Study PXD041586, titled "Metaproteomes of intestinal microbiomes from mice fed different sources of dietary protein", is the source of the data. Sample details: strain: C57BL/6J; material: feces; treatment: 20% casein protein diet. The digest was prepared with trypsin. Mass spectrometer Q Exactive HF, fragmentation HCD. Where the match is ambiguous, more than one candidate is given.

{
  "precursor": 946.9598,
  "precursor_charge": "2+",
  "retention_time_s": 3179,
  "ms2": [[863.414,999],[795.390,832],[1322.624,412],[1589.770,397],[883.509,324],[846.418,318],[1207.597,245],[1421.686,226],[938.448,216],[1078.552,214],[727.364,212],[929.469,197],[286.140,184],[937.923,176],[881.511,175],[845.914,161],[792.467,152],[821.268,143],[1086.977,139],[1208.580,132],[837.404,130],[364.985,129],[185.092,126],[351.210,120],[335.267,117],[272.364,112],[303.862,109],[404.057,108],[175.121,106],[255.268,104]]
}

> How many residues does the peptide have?
16 residues.

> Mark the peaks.
175.121,y1 +R
863.414,y6
1078.552,y8 +SK
1207.597,y9 +E
1322.624,y10 +D
1421.686,y11 +V
1589.770,y13 +PA
795.390,y13(2+)
845.914,y14(2+) +T
837.404,y14-NH3(2+)
185.092,b2-H2O
286.140,b3-H2O
938.448,precursor-NH3(2+)
846.418,y14(2+) M+1

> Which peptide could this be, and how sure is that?
TTTPAVDESKPWNQYR (high)

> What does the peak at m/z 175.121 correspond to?
m/z 175.121 is labelled y1, which refers to the last residue (R), charge 1+.

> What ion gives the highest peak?
At m/z 863.414 the ion is y6, which denotes the last 6 residues (PWNQYR), charge 1+.